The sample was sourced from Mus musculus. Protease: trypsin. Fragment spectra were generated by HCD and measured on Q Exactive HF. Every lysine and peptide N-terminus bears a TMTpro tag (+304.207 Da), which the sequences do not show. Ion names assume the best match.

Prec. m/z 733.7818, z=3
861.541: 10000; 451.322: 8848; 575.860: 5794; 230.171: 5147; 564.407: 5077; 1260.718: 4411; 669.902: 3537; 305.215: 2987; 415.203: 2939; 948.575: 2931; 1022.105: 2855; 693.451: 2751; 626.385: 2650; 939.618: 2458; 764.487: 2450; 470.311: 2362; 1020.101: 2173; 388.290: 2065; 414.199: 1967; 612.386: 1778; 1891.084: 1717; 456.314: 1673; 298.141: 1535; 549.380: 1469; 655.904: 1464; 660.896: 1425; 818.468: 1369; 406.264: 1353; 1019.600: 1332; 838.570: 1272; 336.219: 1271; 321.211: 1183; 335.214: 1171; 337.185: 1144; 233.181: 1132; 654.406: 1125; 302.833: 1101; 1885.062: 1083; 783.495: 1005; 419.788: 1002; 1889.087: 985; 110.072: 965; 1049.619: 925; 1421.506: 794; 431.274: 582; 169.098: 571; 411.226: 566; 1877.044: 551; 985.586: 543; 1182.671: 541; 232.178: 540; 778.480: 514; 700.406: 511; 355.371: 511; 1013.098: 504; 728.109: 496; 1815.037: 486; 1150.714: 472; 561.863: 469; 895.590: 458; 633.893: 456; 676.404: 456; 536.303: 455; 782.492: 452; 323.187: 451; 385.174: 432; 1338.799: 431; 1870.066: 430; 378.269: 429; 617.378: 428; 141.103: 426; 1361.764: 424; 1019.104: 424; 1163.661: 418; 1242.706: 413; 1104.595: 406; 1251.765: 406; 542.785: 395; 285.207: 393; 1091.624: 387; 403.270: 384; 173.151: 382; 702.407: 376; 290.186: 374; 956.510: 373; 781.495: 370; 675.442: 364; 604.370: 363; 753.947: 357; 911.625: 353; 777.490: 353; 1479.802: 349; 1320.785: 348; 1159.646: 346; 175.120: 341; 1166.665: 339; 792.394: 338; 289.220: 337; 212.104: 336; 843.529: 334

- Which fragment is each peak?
  141.10 (int PA-CO) | 169.10 (int PA) | 212.10 (int PN) | 298.14 (int PAE) | 305.22 (whole tag) | 378.27 (a1) | 385.17 (int SPAE) | 406.26 (b1) | 411.23 (int PAEL) | 414.20 (int TPNT) | 419.79 (b2++) | 431.27 (y5++) | 451.32 (y1) | 470.31 (b3++) | 564.41 (y2) | 575.86 (b5++) | 617.38 (b6-H2O++) | 626.39 (b6++) | 660.90 (b7-H2O++) | 669.90 (b7++) | 675.44 (y3-H2O) | 693.45 (y3) | 728.11 (precursor-NH3+++) | 753.95 (b9++) | 764.49 (y4) | 818.47 (b10++) | 838.57 (b2) | 843.53 (y5-H2O) | 861.54 (y5) | 911.63 (a3) | 939.62 (b3) | 948.58 (y6) | 1049.62 (y7) | 1150.71 (b5) | 1163.66 (y8) | 1242.71 (y9-H2O) | 1251.77 (b6) | 1260.72 (y9) | 1320.79 (b7-H2O) | 1338.80 (b7) | 1361.76 (y10)

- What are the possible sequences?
  TKTPNTSPAELK 99%

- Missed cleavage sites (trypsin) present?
  Yes: after K2 (1 in all).